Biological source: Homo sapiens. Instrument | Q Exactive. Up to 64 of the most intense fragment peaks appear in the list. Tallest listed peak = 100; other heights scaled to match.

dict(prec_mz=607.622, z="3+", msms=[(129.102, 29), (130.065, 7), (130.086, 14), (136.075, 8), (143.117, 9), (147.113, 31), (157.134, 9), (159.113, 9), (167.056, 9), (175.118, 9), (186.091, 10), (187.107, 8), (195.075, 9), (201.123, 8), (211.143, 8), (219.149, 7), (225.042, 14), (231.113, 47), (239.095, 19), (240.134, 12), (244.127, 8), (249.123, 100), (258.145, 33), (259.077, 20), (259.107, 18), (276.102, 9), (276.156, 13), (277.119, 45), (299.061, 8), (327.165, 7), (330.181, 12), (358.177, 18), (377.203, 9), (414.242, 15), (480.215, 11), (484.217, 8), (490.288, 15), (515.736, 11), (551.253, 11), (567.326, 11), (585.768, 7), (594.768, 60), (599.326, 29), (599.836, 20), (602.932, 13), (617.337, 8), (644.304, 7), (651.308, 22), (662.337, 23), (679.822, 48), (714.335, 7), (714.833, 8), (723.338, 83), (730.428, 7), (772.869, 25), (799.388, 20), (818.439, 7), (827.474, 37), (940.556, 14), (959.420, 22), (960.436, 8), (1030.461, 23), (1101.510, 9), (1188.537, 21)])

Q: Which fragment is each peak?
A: y1 147.113, y2 276.156, y3 377.203, y4 490.288, y6 662.337, y7 799.388, y8 959.420, y8^2 480.215, y9 1030.461, y9^2 515.736, y10 1101.510, y10^2 551.253, y11 1188.537, y11^2 594.768, y12^2 651.308, y13^2 679.822, y14^2 723.338, y15^2 772.869, b2 277.119, y1-18 129.102, y1-17 130.086, y2-18 258.145, y2-17^2 130.065, y11-18^2 585.768, y14-18^2 714.335, y14-17^2 714.833, b2-18 259.107, b3-18 358.177, a2 249.123, VS-28 internal 159.113, VS internal 187.107, LS internal 201.123, VSG internal 244.127, y8 13C 960.436

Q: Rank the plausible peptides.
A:
1. EFVSGLSAAC[+57.0215]HGDLTEK - 0.99

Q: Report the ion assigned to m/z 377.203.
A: Peak m/z 377.203 -> y3: the last 3 residues (TEK), charge 1+.

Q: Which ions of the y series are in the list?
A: y1, y2, y3, y4, y6, y7, y8, y9, y10, y11, y12, y13, y14 and y15.

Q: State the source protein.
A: TBC1 domain family member 9 (TBC1D9, Q6ZT07), residues 910 to 926.

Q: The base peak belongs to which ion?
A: Peak at m/z 249.123, assigned a2: the first 2 residues (EF), charge 1+, minus CO.